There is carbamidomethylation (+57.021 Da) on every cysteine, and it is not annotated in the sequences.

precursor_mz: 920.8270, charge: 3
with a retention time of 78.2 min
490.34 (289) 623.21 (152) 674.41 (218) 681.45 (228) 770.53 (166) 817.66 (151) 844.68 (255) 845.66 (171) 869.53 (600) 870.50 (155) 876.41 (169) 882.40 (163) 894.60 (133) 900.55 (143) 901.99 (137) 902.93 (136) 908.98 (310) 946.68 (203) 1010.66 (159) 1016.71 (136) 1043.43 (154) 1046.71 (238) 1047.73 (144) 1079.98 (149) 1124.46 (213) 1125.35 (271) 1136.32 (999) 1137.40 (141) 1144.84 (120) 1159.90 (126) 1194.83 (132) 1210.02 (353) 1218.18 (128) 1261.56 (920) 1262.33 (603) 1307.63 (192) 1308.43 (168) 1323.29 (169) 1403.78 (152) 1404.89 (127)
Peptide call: [Delta:H(2)C(2)]-IQGIGAGFVPDILNTEVYDEIFPVK
Est. probability: 40%
Fragment ions:
y4 490.34
y8 1010.66
y16 2+ 946.68
b7 623.21
b8 +F 770.53
b9 +V 869.53
b12 +PDI 1194.83
b17 2+ 876.41
b20 2+ +YDE 1079.98
b21 2+ +I 1136.32
b22 2+ +F 1210.02
b14-H2O 1403.78
b16-H2O 2+ 817.66
b13 or b24 2+ 1307.63
b9 iso1 870.50
b14-H2O iso1 1404.89

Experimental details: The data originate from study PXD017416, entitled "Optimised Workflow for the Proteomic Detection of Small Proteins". Organism(s): Bacillus subtilis subsp. subtilis str. 168. Recorded for this sample: strain: 168 trp+; material: cells (intracellular proteins); extract: Lys-C digest; method: LTQ Orbitrap Elite, CID. Note that fragmentation was by CID. MS2 resolution: low (0.5 m/z tolerance).